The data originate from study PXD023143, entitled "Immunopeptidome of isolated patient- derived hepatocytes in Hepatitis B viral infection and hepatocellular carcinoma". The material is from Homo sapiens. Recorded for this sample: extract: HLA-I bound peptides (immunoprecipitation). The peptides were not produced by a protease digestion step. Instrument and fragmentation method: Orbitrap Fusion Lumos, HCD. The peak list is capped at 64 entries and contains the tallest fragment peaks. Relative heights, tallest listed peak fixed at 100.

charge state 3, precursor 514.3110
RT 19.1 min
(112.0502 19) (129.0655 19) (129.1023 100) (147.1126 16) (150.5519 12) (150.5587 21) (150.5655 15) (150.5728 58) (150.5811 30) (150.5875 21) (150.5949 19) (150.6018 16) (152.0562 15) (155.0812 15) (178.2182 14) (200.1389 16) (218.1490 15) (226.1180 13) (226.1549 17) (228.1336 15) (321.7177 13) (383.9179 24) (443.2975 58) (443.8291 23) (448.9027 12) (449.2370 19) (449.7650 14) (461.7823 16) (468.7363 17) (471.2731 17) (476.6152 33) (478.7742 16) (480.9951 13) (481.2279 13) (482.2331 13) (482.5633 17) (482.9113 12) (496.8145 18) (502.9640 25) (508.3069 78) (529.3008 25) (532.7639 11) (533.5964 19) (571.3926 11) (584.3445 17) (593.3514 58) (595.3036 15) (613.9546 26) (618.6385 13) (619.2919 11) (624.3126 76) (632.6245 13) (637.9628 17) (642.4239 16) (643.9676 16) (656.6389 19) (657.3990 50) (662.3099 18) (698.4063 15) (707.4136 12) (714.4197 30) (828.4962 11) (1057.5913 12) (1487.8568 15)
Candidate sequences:
1) LNKKAASGEAKPKAK | firm
Modifications: none
Elemental formula: C67H121N21O20
Cleavages seen: 10 of 14
Measured neutral mass: 1539.911 Da
Ion assignments:
147.1126 y1 +K
218.1490 y2 +A
443.2975 y4 +PK
571.3926 y5 +K
642.4239 y6 +A
321.7177 y6 2+
828.4962 y8 +GE
1057.5913 y11 +AAS
529.3008 y11 2+
593.3514 y12 2+ +K
657.3990 y13 2+ +K
714.4197 y14 2+ +N
476.6152 y14 3+
228.1336 b2 +LN
129.1023 y1-H2O
584.3445 y12-H2O 2+
200.1389 a2
508.3069 precursor-H2O 3+